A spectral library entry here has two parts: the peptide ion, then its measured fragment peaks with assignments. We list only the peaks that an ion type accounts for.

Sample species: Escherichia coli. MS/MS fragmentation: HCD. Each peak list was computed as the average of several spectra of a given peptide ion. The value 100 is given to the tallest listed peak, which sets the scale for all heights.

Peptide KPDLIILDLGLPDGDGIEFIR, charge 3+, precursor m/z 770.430
1118.546[100.0] = y10; 1078.649[58.3] = b10; 1021.486[21.8] = y9; 908.544[20.2] = b8; 907.460[7.0] = y8 13C; 906.468[29.1] = y8; 793.519[7.6] = b7; 734.419[21.3] = y6; 680.434[9.7] = b6; 559.777[72.5] = y10++;
454.265[5.4] = b4; 385.135[6.4] = internal PDGD; 243.134[6.1] = internal IE; 213.087[14.5] = internal PD; 175.120[12.5] = y1; 120.081[11.9] = imm F
Probability correct: 99%

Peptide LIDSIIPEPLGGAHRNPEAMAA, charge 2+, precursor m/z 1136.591
1731.871[12.5] = y17 13C; 1730.877[9.6] = y17; 1618.784[100.0] = y16 13C; 1617.783[84.4] = y16; 1600.782[4.3] = y16-NH3; 1521.745[3.8] = y15 13C; 1520.741[3.5] = y15; 1391.688[20.4] = y14; 1181.552[6.8] = y12; 1056.555[4.6] = b20++;
996.479[4.3] = y9; 866.443[8.4] = y17++ 13C; 865.941[5.6] = y17++; 859.415[4.0] = y8; 809.896[19.0] = y16++ 13C; 809.394[16.1] = y16++; 696.346[8.3] = y14++; 655.406[4.8] = b6; 589.270[3.6] = y6; 542.320[25.9] = b5;
524.308[25.2] = b5-H2O; 514.326[13.9] = a5; 411.224[26.3] = b4-H2O; 342.203[8.3] = b3; 314.209[3.4] = a3; 298.140[10.8] = internal PEA; 227.176[8.8] = b2; 201.124[4.4] = internal SI; 199.181[6.7] = a2
Probability correct: 99%

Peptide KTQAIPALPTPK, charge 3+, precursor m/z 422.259
823.508[38.3] = b8; 542.334[35.2] = b5; 429.249[48.2] = b4; 412.260[100.0] = b8++; 411.238[10.1] = b4-H2O; 403.748[11.1] = b8-NH3++; 358.213[10.0] = b3; 301.154[17.3] = internal TQA; 244.167[89.7] = y2; 226.156[14.9] = y2-H2O;
147.114[25.4] = y1; 130.087[14.2] = y1-NH3; 129.103[72.8] = y1-H2O; 101.108[11.2] = a1
Probability correct: 99%

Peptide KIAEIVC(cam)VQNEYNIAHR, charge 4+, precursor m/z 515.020
1016.493[31.5] = y8; 902.448[14.3] = y7; 773.403[35.6] = y6; 654.420[32.1] = b6; 610.343[34.8] = y5; 564.271[30.7] = y9-NH3++; 563.775[23.5] = y9-H2O++; 555.353[73.3] = b5; 527.356[22.8] = a5; 496.303[18.7] = y4;
442.268[21.4] = b4; 413.240[14.8] = internal AEIV; 383.216[56.7] = y3; 312.180[23.6] = y2; 175.120[100.0] = y1; 158.092[15.0] = y1-NH3; 136.076[65.2] = imm Y; 133.043[48.7] = imm C(cam)
Probability correct: 99%